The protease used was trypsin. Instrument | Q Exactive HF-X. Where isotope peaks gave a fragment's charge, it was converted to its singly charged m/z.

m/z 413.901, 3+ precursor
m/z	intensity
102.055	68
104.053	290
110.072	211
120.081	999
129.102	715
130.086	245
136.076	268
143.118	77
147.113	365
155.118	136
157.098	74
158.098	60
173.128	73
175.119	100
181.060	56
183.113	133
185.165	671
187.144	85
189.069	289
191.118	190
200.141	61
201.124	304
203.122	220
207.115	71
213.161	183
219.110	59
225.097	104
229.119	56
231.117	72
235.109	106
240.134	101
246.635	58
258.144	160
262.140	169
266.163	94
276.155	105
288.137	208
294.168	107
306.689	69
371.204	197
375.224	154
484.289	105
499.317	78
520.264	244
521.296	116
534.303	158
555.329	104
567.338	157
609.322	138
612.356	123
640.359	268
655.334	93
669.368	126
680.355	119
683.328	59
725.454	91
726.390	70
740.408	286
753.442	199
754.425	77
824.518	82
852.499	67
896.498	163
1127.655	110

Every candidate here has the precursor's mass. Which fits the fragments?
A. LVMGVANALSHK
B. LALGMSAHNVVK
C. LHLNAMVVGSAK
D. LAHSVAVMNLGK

Option: A; peptide: LVMGVANALSHK. Looking at matched b and y ions, we get 8 for A, 3 for B, 2 for C and 1 for D.

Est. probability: 0.99
Ion assignments:
y1: 147.11
y3: 371.20
y4: 484.29
y5: 555.33
y6: 669.37
y7: 740.41
y9: 896.50
b2: 213.16
y1-H2O: 129.10
y1-NH3: 130.09
y2-H2O: 266.16
a2: 185.17
internal VMG: 288.14
imm. M: 104.05
imm. H: 110.07